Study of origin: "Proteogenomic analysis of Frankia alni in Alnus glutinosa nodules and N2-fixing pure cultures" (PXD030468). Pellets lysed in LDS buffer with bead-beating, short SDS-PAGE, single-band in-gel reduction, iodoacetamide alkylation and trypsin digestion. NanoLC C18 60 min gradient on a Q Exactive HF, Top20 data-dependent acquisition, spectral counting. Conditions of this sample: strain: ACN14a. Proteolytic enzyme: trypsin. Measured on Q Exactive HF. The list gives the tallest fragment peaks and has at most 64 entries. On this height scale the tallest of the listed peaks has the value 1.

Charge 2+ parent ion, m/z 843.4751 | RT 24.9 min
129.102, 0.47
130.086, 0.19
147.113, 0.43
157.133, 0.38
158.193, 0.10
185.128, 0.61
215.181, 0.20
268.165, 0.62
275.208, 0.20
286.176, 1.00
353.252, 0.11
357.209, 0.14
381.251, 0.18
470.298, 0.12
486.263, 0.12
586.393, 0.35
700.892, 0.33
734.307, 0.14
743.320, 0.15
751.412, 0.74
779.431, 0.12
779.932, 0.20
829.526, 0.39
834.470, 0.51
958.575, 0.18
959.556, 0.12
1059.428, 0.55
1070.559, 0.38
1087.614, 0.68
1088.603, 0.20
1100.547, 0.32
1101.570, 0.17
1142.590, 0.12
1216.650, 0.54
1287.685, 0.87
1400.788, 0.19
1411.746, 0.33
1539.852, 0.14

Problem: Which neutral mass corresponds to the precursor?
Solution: The calculation (m/z − 1.00728) × 2 returns 1684.936 Da.

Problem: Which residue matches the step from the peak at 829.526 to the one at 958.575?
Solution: The spacing comes out at 129.049. That corresponds to glutamate (E), residue mass 129.043.

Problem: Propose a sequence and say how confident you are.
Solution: ALTLAEEESRPTLKK (confidence 0.99)

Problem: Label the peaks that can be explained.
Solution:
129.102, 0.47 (y1-H2O)
130.086, 0.19 (y1-NH3)
147.113, 0.43 (y1)
157.133, 0.38 (a2)
158.193, 0.10 (unknown)
185.128, 0.61 (b2)
215.181, 0.20 (unknown)
268.165, 0.62 (b3-H2O)
275.208, 0.20 (y2)
286.176, 1.00 (b3)
353.252, 0.11 (unknown)
357.209, 0.14 (unknown)
381.251, 0.18 (b4-H2O)
470.298, 0.12 (b5)
486.263, 0.12 (unknown)
586.393, 0.35 (y5)
700.892, 0.33 (y12²⁺)
734.307, 0.14 (unknown)
743.320, 0.15 (unknown)
751.412, 0.74 (y13²⁺)
779.431, 0.12 (unknown)
779.932, 0.20 (unknown)
829.526, 0.39 (y7)
834.470, 0.51 (p-H2O²⁺)
958.575, 0.18 (y8)
959.556, 0.12 (unknown)
1059.428, 0.55 (unknown)
1070.559, 0.38 (unknown)
1087.614, 0.68 (y9)
1088.603, 0.20 (unknown)
1100.547, 0.32 (b10)
1101.570, 0.17 (unknown)
1142.590, 0.12 (unknown)
1216.650, 0.54 (y10)
1287.685, 0.87 (y11)
1400.788, 0.19 (y12)
1411.746, 0.33 (b13)
1539.852, 0.14 (b14)

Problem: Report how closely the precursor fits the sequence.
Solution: A theoretical m/z of 843.4753 puts the error at -0.2 ppm.

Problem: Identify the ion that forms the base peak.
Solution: The peak at m/z 286.176 is the ion b3, which here means the first 3 residues (ALT), charge 1+.